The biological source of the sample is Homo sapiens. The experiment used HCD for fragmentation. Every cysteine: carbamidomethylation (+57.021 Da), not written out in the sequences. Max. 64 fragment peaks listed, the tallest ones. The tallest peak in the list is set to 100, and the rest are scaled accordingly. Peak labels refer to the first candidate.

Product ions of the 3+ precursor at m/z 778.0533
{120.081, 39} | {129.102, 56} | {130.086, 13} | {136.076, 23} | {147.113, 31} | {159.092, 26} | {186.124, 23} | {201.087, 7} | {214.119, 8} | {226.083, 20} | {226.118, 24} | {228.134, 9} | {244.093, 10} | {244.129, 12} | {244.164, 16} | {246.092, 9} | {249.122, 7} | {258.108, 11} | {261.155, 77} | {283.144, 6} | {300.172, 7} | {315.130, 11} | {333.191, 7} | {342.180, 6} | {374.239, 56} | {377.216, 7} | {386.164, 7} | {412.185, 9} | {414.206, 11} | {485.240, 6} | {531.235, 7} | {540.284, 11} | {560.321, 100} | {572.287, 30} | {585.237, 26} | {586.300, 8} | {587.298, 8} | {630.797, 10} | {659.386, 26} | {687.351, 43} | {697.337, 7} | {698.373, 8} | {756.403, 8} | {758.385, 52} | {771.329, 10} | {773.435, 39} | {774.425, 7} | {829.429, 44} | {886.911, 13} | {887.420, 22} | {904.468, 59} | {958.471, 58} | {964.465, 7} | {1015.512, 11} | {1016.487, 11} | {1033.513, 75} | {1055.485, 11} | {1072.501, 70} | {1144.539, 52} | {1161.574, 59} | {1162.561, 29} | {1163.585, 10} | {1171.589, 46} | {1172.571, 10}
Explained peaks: y1 147.113, y2 261.155, y3 374.239, y4 560.321, y5 659.386, y6 773.435, y7 904.468, y8 1033.513, y9 1161.574, b3 377.216, b4 540.284, b5 687.351, b6 758.385, b7 829.429, b8 958.471, b9 1072.501, b10 1171.589, b10(2+) 586.300, b15(2+) 886.911, y1-18 129.102, y1-17 130.086, y2-17 244.129, y6-17 756.403, y8-18 1015.512, y8-17 1016.487, y9-17 1144.539, y9-18(2+) 572.287, b9-17 1055.485, int(NV-28) 186.124, int(AE) 201.087, int(NV) 214.119, int(EN-18) 226.083, int(VQ) 228.134, int(EN) 244.093, int(MN) 246.092, int(TF) 249.122, int(QE) 258.108, int(WL) 300.172, int(AEN) 315.130, int(AAEN) 386.164, int(TFY) 412.185, int(MNVW) 531.235, imm. F 120.081, imm. Y 136.076, imm. W 159.092, b15(2+) 13C 887.420
Suggested sequence: KTFYFAAENVQEMNVWLNK
Posterior probability: 0.99
Mods: none
Cleavages seen: 16 of 18
Observed mass: 2331.138 Da